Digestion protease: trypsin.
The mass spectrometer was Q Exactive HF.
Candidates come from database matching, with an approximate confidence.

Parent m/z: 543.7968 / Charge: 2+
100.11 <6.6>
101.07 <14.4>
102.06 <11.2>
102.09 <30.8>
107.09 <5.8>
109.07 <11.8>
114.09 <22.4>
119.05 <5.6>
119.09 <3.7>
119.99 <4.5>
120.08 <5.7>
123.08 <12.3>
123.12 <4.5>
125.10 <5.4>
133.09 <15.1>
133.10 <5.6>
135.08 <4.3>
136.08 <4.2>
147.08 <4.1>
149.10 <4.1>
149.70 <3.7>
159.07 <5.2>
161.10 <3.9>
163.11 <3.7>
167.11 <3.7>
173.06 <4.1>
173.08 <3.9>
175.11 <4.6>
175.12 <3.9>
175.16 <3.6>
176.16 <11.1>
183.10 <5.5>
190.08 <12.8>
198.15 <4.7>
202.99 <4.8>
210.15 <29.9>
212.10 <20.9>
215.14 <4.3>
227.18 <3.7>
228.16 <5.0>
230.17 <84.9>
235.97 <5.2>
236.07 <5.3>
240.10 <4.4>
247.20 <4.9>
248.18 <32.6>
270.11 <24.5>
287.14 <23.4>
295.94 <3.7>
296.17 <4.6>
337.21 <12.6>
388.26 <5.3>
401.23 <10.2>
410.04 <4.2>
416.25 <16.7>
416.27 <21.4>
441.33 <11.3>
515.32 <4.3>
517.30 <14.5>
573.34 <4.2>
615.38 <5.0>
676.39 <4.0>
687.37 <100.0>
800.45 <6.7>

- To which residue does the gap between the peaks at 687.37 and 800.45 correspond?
  Delta = 113.08; match: leucine or isoleucine (L/I) (residue mass 113.08).

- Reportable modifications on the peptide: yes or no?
  Yes, this peptide carries a TMT 6/10/11-plex tag on the N-terminus.

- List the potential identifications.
  1. (+229.16)-WVGDLPNG - near certain

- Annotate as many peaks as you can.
  190.08 = y2, 287.14 = y3, 416.25 = b1, 515.32 = b2, 687.37 = b4, 800.45 = b5, 173.06 = y2-NH3, 270.11 = y3-NH3, 388.26 = a1, 230.17 = intact tag